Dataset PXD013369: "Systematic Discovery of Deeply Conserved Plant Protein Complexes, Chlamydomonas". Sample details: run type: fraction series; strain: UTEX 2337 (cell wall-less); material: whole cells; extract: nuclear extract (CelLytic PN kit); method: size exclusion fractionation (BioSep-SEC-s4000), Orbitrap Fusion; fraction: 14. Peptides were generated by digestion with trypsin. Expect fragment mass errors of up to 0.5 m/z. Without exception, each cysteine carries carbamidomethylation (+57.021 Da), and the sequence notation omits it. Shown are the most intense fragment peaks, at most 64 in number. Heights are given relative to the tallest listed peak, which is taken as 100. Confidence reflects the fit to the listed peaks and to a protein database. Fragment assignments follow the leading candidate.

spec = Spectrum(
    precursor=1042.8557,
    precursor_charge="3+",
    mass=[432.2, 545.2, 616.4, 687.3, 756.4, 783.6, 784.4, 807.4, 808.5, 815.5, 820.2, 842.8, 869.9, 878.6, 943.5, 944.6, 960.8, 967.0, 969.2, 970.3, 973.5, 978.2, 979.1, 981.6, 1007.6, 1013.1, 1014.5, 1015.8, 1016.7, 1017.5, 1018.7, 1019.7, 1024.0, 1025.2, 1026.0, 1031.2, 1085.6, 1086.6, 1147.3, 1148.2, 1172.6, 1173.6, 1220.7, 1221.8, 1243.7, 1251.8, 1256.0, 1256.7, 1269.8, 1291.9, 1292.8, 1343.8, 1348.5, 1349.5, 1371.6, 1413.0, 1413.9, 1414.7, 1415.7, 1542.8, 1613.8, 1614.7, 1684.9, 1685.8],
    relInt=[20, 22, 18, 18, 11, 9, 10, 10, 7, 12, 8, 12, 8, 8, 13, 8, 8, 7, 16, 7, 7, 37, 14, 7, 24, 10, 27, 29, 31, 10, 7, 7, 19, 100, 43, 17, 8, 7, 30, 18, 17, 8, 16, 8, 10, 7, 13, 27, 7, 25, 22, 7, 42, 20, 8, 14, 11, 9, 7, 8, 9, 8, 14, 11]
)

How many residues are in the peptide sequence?
It has 29 residues.

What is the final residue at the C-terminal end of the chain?
Arginine (R).

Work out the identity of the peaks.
{"y3 +EQR": 432.2, "y4 +L": 545.2, "y5 +A": 616.4, "y6 +A": 687.3, "y7 +Q": 815.5, "y8 +Q": 943.5, "y9 +A": 1014.5, "y10 +A": 1085.6, "y11 +S": 1172.6, "y12 +A": 1243.7, "y13 +Q": 1371.6, "y24²⁺": 1269.8, "b8": 973.5, "b9 +L": 1086.6, "b11 +QE": 1343.8, "b13 +AQ": 1542.8, "b14 +A": 1613.8, "b14²⁺": 807.4, "b15 +A": 1684.9, "b15²⁺": 842.8, "b16²⁺ +A": 878.6, "b18²⁺ +QA": 978.2, "b23²⁺": 1220.7, "b24²⁺ +A": 1256.0, "b25²⁺ +A": 1291.9, "b26²⁺ +L": 1348.5, "b27²⁺ +E": 1413.0, "b18-H2O²⁺": 969.2, "y8 13C": 944.6, "y11 13C": 1173.6, "b14 13C": 1614.7, "b15 13C": 1685.8}

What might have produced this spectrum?
1) QFEALQQQLQEAQAAAQASAAQQAALEQR, 99%

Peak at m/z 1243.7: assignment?
The signal at m/z 1243.7 corresponds to y12, namely the last 12 residues (ASAAQQAALEQR), charge 1+.

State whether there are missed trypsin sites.
No, none.